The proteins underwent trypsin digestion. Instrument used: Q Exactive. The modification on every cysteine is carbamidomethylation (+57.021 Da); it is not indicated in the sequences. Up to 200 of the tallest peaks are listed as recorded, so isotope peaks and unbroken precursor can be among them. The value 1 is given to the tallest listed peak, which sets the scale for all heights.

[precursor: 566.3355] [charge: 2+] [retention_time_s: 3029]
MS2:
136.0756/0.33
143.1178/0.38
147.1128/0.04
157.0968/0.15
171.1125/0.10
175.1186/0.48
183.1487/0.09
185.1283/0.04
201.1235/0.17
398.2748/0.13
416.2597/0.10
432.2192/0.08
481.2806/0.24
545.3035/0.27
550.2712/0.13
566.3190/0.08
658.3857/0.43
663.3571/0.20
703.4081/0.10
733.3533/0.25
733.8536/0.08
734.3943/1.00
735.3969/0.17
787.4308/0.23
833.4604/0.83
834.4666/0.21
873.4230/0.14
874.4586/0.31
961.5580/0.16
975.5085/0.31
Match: AVKVAINGFGR (prob. 0.99)
Error: +0.4 ppm
Explained intensity: 56%
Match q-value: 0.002
Precursor neutral mass: 1130.656 Da
Residues the ladder does not order: A1-V2, N7-G10
Annotation: 143.1178 (a2), 171.1125 (b2), 175.1186 (y1), 185.1283 (int AI), 398.2748 (b4), 481.2806 (y9^2), 550.2712 (y5), 663.3571 (y6), 734.3943 (y7), 735.3969 (y7 isotope), 833.4604 (y8), 834.4666 (y8 isotope), 961.5580 (y9)